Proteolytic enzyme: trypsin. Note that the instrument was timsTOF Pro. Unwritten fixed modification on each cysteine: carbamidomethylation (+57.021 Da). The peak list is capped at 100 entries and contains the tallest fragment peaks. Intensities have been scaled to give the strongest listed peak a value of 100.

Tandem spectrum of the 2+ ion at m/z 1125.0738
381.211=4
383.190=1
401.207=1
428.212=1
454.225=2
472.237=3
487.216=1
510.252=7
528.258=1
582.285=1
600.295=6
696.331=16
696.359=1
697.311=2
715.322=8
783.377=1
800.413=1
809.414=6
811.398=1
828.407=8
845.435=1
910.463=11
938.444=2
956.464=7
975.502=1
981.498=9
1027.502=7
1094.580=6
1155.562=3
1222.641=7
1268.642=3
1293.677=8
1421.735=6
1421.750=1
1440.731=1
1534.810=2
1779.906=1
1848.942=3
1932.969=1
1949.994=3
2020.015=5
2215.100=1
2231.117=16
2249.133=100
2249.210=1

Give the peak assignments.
{"381.211": "y3 +SFK", "510.252": "y4 +E", "696.331": "y5 +W", "809.414": "y6 +L", "910.463": "y7 +T", "981.498": "y8 +A", "1094.580": "y9 +L", "1222.641": "y10 +Q", "1293.677": "y11 +A", "1421.735": "y12 +Q", "1534.810": "y13 +L", "1848.942": "y16 +AQD", "1949.994": "y17 +T", "975.502": "y17^2", "472.237": "b5", "600.295": "b6 +Q", "715.322": "b7 +D", "828.407": "b8 +L", "956.464": "b9 +Q", "1027.502": "b10 +A", "1155.562": "b11 +Q", "1268.642": "b12 +L", "1440.731": "b14 +AT", "1932.969": "y17-NH3", "383.190": "b4-H2O", "454.225": "b5-H2O", "582.285": "b6-H2O", "697.311": "b7-H2O", "938.444": "b9-H2O", "800.413": "a8", "2249.133": "p", "428.212": "AQDL internal"}

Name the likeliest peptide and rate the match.
LDATAQDLQAQLATLWESFK - 99%

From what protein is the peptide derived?
Apolipoprotein A-IV (LOC116047179, A0A8C9X325, Sander lucioperca), residues 230 to 249.

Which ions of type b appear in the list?
b5, b6, b7, b8, b9, b10, b11, b12 and b14.